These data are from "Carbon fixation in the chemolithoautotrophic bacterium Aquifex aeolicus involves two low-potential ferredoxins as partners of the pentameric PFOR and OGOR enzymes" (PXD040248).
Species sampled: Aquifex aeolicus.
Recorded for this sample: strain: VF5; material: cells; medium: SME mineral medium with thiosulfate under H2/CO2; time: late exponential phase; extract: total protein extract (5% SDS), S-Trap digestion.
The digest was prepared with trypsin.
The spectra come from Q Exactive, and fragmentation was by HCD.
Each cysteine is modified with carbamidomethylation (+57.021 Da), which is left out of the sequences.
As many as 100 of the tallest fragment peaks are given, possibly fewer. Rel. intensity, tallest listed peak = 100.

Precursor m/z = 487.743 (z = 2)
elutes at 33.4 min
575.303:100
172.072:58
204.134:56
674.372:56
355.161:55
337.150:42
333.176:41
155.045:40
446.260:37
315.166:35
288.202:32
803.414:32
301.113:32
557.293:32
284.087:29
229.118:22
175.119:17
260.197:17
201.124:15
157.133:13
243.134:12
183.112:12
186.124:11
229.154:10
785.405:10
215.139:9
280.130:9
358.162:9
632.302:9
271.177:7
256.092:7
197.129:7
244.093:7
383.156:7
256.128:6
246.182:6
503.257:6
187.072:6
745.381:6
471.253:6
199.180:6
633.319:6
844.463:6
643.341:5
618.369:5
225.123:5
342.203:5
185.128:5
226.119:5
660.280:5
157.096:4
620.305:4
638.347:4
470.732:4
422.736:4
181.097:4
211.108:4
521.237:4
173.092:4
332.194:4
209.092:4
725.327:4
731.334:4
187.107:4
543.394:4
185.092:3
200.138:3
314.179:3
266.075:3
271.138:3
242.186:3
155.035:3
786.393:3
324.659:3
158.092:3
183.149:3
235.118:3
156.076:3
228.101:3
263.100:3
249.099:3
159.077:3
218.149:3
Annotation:
m/z 575.30: y5
m/z 172.07: b2
m/z 204.13: y2
m/z 674.37: y6
m/z 333.18: y3
m/z 155.05: b2-17
m/z 446.26: y4
m/z 315.17: y3-18
m/z 803.41: y7
m/z 301.11: b3
m/z 557.29: y5-18
m/z 284.09: b3-17
m/z 229.12: int EV
m/z 201.12: int EV-28
m/z 243.13: int EI
m/z 186.12: y2-18
m/z 785.41: y7-18
m/z 215.14: int EI-28
m/z 358.16: int EVE
m/z 244.09: int NE
m/z 383.16: b4-17
m/z 187.07: int EG
m/z 225.12: int EI-18
m/z 342.20: int VEI
m/z 211.11: int EV-18
m/z 187.11: y2-17
m/z 786.39: y7-17
m/z 159.08: int EG-28
Top candidate: GNEVEIEGK [near certain]
Formula: C40H67N11O17
Calculated mass: 973.4716 Da
Cleavages seen: 6 of 8
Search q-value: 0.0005
Source protein: Co-chaperonin GroES (groES, O67942)
Precursor neutral mass: 973.471 Da
Peptide ends: one end was not made by the enzyme